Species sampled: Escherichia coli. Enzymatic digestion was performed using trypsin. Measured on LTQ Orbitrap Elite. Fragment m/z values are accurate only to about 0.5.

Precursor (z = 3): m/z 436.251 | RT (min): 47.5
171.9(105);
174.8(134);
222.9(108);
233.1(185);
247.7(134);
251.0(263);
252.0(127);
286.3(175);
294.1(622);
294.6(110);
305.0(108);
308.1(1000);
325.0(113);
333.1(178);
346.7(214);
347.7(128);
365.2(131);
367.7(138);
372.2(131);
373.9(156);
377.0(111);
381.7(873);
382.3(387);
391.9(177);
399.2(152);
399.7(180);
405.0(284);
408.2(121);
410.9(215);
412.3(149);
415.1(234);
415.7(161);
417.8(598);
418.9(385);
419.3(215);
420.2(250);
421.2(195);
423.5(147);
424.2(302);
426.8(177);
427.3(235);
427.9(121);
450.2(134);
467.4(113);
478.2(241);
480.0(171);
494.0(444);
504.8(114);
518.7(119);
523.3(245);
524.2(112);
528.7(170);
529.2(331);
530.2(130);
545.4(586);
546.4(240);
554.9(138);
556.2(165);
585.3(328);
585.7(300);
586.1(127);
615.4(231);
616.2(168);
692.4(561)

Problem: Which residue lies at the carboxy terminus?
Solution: R = arginine.

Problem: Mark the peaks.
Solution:
m/z 233.1: b2-H2O
m/z 308.1: b5++
m/z 333.1: y3
m/z 346.7: y6++
m/z 365.2: b3
m/z 381.7: b6++
m/z 478.2: b4
m/z 545.4: y5
m/z 546.4: y5 isotope
m/z 585.3: y10++
m/z 615.4: b5
m/z 692.4: y6

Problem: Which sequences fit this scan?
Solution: HINLHFIVTGR, 99%

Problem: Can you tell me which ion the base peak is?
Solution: The annotation at m/z 308.1 is b5++, which stands for the first 5 residues (HINLH), charge 2+.

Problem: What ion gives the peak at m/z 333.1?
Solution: At m/z 333.1 the ion is y3, which denotes the last 3 residues (TGR), charge 1+.

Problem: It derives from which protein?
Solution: Protein YhfA (yhfA, P0ADX3), residues 84 to 94.

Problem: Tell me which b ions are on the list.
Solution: b3, b4, b5 and b6.